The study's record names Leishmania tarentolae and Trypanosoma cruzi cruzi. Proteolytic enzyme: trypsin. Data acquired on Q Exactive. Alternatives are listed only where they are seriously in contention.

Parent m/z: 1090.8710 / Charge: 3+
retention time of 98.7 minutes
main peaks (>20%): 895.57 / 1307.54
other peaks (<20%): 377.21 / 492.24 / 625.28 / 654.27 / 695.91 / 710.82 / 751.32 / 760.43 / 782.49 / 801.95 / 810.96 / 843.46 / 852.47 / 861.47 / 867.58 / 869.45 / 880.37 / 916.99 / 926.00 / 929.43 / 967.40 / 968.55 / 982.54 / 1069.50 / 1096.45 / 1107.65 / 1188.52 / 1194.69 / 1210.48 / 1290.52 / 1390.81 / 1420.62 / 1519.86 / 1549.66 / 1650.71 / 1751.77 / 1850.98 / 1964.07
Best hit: LLKDRGVIPDSPVETTELPNESEGSDDTTR
Conf.: near certain, 99%
Modifications: none; Molecular formula: C136H224N38O55; Monoisotopic mass: 3269.5899 Da; Precursor error: +0.4 ppm; Cleavages seen: 17 of 29; Residues the ladder does not order: L1-V7, P9-D10, P12-V13, G24-D26, T28-R30
What each peak is: 377.21: y3, 492.24: y4, 625.28: int. PDSPVE, 654.27: y12^2, 695.91: b13^2, 710.82: y13^2, 751.32: y7, 760.43: b14^2, 782.49: b7, 801.95: b15-18^2, 810.96: b15^2, 852.47: b16-18^2, 861.47: b16^2, 867.58: a8, 880.37: y8, 895.57: b8, 916.99: b17-18^2, 926.00: b17^2, 967.40: y9, 982.54: b18^2, 1096.45: y10, 1107.65: b10, 1188.52: y22^2, 1194.69: b11, 1210.48: y11, 1290.52: y12-17, 1307.54: y12, 1390.81: b13, 1420.62: y13, 1519.86: b14, 1549.66: y14, 1650.71: y15, 1751.77: y16, 1850.98: b17, 1964.07: b18